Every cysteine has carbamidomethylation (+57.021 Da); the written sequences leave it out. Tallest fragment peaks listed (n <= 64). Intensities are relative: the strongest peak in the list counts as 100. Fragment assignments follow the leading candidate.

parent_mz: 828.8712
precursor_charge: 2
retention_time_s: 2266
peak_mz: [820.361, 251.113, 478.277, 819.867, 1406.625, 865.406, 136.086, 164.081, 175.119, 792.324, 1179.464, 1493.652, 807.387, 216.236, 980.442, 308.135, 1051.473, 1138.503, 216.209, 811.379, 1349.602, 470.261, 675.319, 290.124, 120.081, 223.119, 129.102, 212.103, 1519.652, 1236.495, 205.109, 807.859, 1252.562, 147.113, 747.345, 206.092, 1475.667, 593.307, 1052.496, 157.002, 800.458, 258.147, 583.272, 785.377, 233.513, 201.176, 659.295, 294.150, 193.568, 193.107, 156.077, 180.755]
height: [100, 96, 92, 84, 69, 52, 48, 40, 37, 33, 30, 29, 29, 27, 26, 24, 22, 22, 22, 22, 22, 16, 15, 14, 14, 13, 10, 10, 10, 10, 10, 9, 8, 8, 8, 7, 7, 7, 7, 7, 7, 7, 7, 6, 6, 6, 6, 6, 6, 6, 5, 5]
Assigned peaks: 175.119 y(1) +R, 478.277 y(4) +GFV, 593.307 y(5) +D, 865.406 y(8) +SAN, 980.442 y(9) +D, 1051.473 y(10) +A, 1138.503 y(11) +S, 1252.562 y(12) +N, 1349.602 y(13) +P, 1406.625 y(14) +G, 1493.652 y(15) +S, 747.345 y(15)^2+, 164.081 b(1) +[Delta:H(2)C(2)]-H, 251.113 b(2) +S, 308.135 b(3) +G, 792.324 b(8), 1179.464 b(12), 1236.495 b(13) +G, 1475.667 y(15)-18, 290.124 b(3)-18, 659.295 b(7)-18, 136.086 a(1), 223.119 a(2), 819.867 p-18^2+, 820.361 p-17^2+, 212.103 internal PN, 120.081 F immonium
Proposed peptide: [Delta:H(2)C(2)]-HSGPNSADSANDGFVR
Match confidence: good
Modifications: an acetaldehyde adduct on the N-terminus
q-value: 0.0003
Protein: Heterogeneous nuclear ribonucleoprotein F (Hnrnpf, Q9Z2X1)
Species: Mus musculus

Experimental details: In terms of species, the sample is from Mus musculus. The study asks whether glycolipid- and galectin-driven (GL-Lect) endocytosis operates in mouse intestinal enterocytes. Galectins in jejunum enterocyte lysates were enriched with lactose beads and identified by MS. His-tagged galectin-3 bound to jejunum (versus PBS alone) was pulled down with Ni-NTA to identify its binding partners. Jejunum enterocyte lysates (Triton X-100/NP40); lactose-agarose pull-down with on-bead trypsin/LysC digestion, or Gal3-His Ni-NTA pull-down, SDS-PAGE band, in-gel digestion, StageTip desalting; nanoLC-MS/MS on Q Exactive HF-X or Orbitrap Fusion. Sample conditions: strain: C57BL/6; material: jejunum enterocytes. The proteins had been digested by trypsin. MS/MS fragmentation: HCD.